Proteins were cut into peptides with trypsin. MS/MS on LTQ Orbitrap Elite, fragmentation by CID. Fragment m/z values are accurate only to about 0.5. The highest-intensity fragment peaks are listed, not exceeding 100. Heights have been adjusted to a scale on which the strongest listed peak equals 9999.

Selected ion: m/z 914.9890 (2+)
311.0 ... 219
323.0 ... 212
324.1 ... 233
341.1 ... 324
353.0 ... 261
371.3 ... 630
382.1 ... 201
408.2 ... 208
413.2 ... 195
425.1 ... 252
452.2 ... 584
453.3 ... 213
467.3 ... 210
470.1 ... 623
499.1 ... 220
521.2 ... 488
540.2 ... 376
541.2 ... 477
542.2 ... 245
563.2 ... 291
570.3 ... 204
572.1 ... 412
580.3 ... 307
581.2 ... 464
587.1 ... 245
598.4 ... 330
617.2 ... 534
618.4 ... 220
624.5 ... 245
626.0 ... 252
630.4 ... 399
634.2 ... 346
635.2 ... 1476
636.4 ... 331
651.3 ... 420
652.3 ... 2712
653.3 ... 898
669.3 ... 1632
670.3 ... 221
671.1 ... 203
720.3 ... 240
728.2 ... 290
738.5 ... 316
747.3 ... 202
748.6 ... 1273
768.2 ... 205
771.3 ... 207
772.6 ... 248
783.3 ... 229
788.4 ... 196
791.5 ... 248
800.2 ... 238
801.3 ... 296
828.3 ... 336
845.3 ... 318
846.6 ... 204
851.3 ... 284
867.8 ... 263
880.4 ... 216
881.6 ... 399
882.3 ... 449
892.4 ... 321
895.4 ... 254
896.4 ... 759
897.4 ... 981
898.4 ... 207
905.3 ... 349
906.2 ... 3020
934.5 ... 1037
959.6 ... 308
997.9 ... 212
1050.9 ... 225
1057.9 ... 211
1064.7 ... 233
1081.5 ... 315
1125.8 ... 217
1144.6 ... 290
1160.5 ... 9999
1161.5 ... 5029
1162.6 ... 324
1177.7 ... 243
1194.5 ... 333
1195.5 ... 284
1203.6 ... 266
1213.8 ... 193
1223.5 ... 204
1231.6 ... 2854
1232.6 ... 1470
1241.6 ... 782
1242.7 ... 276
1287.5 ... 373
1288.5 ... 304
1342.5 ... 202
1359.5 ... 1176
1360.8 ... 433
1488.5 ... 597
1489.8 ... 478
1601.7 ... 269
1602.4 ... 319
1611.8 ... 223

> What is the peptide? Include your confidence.
QVLEQAPEWLNGFVAK
Reliability: 0.99
Next best: n/a

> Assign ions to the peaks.
521.2: y5 | 635.2: y6 | 934.5: y8 | 1160.5: y10 | 1231.6: y11 | 1359.5: y12 | 1601.7: y14 | 341.1: b3 | 470.1: b4 | 669.3: b6 | 895.4: b8 | 1081.5: b9 | 1194.5: b10 | 1611.8: b14 | 617.2: y6-H2O | 323.0: b3-H2O | 324.1: b3-NH3 | 452.2: b4-H2O | 580.3: b5-H2O | 581.2: b5-NH3 | 651.3: b6-H2O | 652.3: b6-NH3 | 570.3: a5 | 906.2: precursor-H2O^2+ | 453.3: b4-H2O M+1 | 636.4: y6 M+1 | 653.3: b6-NH3 M+1 | 670.3: b6 M+1 | 1161.5: y10 M+1 | 1195.5: b10 M+1 | 1232.6: y11 M+1

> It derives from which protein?
4-diphosphocytidyl-2-C-methyl-D-erythritol kinase (ispE, P62616), residues 256 to 271.

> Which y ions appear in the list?
y5, y6, y8, y10, y11, y12 and y14.

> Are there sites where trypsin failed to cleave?
There are none.